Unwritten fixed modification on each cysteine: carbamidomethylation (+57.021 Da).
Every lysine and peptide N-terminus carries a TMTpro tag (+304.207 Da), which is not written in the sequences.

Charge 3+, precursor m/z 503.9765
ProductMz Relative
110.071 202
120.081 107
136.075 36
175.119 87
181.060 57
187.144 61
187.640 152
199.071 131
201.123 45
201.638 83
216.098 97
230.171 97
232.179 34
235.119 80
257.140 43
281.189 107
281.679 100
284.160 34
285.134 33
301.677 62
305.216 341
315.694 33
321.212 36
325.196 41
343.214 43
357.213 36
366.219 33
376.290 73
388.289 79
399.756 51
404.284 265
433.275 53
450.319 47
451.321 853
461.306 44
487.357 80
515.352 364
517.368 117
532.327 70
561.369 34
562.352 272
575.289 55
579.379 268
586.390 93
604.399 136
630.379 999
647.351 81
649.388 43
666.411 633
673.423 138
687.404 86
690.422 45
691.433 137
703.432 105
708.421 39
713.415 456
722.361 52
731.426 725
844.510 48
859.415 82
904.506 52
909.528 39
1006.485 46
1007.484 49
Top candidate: PLDTISQK (very high, 99%)
Mods: only the fixed ones; Calculated mass: 1508.9059 Da; Explained intensity: 61%; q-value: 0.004; From protein: Brefeldin A-inhibited guanine nucleotide-exchange protein 1 (ARFGEF1, Q9Y6D6); Location: 1561-1568; Order not fixed by the main ion series: P1-L2
Fragment annotation:
| m/z | ion |
|---|---|
| 630.379 | b3 |
| 451.321 | y1 |
| 731.426 | b4 |
| 666.411 | y3 |
| 713.415 | b4-H2O |
| 515.352 | b2 |
| 305.216 | intact tag |
| 562.352 | y2-NH3 |
| 579.379 | y2 |
| 703.432 | a4 |
| 281.679 | y2-NH3^2 |
| 216.098 | int. SQ |
| 487.357 | a2 |
| 844.510 | b5 |
| 201.123 | int. IS |
| 649.388 | y3-NH3 |
| 325.196 | y3-NH3^2 |
| 561.369 | y2-H2O |

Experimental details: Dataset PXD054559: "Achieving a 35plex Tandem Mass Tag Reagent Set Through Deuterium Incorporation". The sample comes from Homo sapiens. The proteins had been digested by trypsin. Fragmentation type: HCD.